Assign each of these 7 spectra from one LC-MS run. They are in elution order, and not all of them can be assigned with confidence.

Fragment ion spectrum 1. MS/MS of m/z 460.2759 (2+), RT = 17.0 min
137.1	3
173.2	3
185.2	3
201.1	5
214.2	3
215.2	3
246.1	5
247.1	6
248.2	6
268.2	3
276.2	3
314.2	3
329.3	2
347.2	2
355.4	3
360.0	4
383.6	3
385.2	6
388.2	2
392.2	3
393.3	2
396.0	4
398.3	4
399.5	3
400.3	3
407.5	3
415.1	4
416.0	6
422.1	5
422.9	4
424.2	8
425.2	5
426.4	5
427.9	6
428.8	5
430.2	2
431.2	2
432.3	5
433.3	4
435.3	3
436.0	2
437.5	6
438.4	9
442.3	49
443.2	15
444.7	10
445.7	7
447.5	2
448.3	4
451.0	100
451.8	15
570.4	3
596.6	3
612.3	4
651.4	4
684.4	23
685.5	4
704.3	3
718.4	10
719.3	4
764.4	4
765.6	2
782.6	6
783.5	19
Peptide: K[+8.0142]VNTNLGR[+10.0083]
Confidence in the match: 98%
Share of listed intensity explained: 36%; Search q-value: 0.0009; Observed mass: 918.537 Da
What each peak is: 185.2 [y1]; 355.4 [y3]; 451.0 [precursor-H2O++]; 570.4 [y5]; 684.4 [y6]; 685.5 [y6 iso1]; 718.4 [b7-NH3]; 719.3 [b7-NH3 iso1]; 783.5 [y7]

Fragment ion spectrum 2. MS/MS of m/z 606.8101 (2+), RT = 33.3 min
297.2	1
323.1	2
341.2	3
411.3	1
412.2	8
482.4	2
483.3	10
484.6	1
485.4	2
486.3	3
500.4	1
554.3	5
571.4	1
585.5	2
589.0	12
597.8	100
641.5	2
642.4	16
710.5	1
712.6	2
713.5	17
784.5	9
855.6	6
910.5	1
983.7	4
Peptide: QTQAAAGVEAMK[+8.0142]
Confidence in the match: 99%
Share of listed intensity explained: 88%; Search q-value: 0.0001; Observed mass: 1211.606 Da
What each peak is: 341.2 [b3-NH3]; 411.3 [b4-H2O]; 412.2 [b4-NH3]; 482.4 [b5-H2O]; 483.3 [b5-NH3]; 486.3 [y4]; 554.3 [b6-NH3]; 571.4 [b6]; 597.8 [precursor-H2O++]; 642.4 [y6]; 710.5 [b8-NH3]; 713.5 [y7]; 784.5 [y8]; 855.6 [y9]; 983.7 [y10]

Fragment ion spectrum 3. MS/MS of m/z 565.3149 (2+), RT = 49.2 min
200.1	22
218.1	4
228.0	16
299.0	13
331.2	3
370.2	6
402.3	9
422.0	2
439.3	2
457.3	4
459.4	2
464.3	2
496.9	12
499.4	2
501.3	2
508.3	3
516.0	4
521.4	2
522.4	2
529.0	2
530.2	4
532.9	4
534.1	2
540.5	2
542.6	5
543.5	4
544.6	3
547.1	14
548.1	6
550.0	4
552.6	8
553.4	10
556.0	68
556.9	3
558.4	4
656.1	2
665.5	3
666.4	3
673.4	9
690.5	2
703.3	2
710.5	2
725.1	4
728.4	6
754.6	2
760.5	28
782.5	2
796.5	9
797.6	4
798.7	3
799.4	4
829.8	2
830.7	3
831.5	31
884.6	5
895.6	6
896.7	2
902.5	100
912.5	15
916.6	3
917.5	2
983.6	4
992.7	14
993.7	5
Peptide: [+57.0215]-GIAASDGVAIAK
Confidence in the match: 80%
Not ruled out: other 20%
Observed mass: 1128.615 Da
What each peak is: 200.1 [a2 or y2-H2O]; 218.1 [y2]; 228.0 [b2]; 299.0 [b3]; 331.2 [y3]; 370.2 [b4]; 402.3 [y4]; 439.3 [b5-H2O]; 457.3 [b5]; 501.3 [y5]; 508.3 [y11++]; 556.0 [precursor-H2O++]; 558.4 [y6]; 673.4 [y7]; 728.4 [b8]; 760.5 [y8]; 799.4 [b9]; 831.5 [y9]; 902.5 [y10]; 912.5 [b10]; 983.6 [b11]

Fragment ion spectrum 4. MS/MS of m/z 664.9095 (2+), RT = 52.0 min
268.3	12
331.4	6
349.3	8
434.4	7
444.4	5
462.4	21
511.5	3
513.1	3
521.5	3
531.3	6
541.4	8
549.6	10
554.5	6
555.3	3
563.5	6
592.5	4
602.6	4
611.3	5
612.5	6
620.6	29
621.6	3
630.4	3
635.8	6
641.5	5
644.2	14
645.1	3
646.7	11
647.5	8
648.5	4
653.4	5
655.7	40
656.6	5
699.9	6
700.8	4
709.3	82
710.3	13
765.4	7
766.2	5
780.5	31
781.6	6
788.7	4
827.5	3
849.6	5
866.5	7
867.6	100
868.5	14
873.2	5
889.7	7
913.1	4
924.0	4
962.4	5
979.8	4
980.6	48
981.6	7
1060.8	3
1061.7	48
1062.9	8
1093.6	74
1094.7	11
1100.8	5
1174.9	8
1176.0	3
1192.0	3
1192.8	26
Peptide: K[+8.0142]VLISAPATGDLK[+8.0142]
Confidence in the match: 99%
Share of listed intensity explained: 78%; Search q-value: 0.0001; Observed mass: 1327.804 Da
What each peak is: 268.3 [y2]; 331.4 [b3-H2O]; 349.3 [b3]; 444.4 [b4-H2O]; 462.4 [b4]; 521.5 [a5]; 541.4 [y5]; 549.6 [b5]; 592.5 [a6]; 602.6 [b6-H2O]; 612.5 [y6]; 620.6 [b6]; 621.6 [b6 iso1]; 655.7 [precursor-H2O++]; 709.3 [y7]; 710.3 [y7 iso1]; 780.5 [y8]; 781.6 [y8 iso1]; 788.7 [b8]; 849.6 [y9-H2O]; 867.6 [y9]; 868.5 [y9 iso1]; 889.7 [b9]; 980.6 [y10]; 981.6 [y10 iso1]; 1061.7 [b11]; 1062.9 [b11 iso1]; 1093.6 [y11]; 1094.7 [y11 iso1]; 1192.8 [y12]

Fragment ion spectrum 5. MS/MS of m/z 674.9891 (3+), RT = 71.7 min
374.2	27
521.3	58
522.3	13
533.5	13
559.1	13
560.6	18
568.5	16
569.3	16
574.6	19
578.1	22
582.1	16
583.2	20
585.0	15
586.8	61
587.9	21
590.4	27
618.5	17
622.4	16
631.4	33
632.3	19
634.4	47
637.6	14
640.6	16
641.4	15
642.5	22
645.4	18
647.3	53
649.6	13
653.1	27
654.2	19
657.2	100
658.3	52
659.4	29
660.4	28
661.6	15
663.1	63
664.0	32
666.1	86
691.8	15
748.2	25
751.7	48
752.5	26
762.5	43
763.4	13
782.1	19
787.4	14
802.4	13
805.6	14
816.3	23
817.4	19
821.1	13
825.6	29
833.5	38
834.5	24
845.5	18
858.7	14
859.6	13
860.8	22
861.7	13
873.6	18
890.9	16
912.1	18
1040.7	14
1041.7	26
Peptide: LSN[+0.9840]GNTAGATGSSAAQIM[+15.9949]AQR
Confidence in the match: 60%
Not ruled out: LSNGN[+0.9840]TAGATGSSAAQIM[+15.9949]AQR 35%
Localization is not certain.
Observed mass: 2021.945 Da
What each peak is (first sequence): 374.2 [y3]; 521.3 [y4]; 522.3 [y4 iso1]; 560.6 [b13++]; 568.5 [y11++]; 586.8 [b14-H2O++]; 631.4 [b15++]; 634.4 [y5]; 751.7 [b17++]; 762.5 [y6]; 763.4 [y6 iso1]; 787.4 [b9]; 825.6 [b18++]; 833.5 [y7]; 834.5 [y7 iso1]; 912.1 [y19++]

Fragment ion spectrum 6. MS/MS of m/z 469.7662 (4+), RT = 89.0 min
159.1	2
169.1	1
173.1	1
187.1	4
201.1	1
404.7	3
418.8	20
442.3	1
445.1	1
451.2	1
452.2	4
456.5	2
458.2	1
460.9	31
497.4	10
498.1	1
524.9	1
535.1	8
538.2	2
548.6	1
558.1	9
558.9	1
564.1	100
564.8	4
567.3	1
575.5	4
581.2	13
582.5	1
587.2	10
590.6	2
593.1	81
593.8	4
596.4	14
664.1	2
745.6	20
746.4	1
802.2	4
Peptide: VSSIYDHLVK[+8.0142]EESLIK[+8.0142]
Confidence in the match: 99%
Share of listed intensity explained: 66%; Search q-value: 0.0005; Observed mass: 1875.036 Da
What each peak is: 187.1 [b2]; 404.7 [y10+++]; 497.4 [y12+++]; 535.1 [y13+++]; 558.1 [y14-H2O+++]; 564.1 [y14+++]; 587.2 [y15-H2O+++]; 593.1 [y15+++]; 745.6 [y12++]

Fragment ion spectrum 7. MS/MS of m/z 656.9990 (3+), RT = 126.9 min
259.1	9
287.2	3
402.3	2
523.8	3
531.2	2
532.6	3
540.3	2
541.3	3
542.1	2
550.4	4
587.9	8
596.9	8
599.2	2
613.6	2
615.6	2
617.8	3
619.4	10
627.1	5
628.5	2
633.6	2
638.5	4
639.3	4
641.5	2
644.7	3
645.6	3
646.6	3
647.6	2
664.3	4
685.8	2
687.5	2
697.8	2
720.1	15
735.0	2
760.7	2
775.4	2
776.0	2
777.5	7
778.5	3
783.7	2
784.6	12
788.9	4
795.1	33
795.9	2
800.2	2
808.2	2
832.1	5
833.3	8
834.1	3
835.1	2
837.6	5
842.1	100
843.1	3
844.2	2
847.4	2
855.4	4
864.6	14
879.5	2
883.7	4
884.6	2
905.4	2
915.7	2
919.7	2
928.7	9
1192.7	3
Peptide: [+26.0157]-LFDEFRETQINFQQK
Confidence in the match: 80%
Not ruled out: other 20%
Observed mass: 1967.975 Da
What each peak is: 259.1 [a2]; 287.2 [b2]; 402.3 [b3]; 550.4 [y4]; 596.9 [b9++]; 664.3 [y5]; 720.1 [y11++]; 777.5 [y6]; 778.5 [y6 iso1]; 784.6 [y12++]; 833.3 [y13-H2O++ or y13-NH3++]; 842.1 [y13++]; 1192.7 [b9]

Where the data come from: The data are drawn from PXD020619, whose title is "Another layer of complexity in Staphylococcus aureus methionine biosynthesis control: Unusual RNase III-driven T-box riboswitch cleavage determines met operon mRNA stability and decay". Organism: Staphylococcus aureus subsp. aureus str. Newman. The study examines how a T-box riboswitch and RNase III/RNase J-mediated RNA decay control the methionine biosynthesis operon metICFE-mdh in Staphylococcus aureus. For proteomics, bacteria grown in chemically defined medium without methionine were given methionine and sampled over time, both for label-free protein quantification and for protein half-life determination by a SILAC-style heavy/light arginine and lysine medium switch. Cleavage enzyme: trypsin. Ions fragmented via CID. Fragment masses are of low resolution, good to about 0.5 m/z.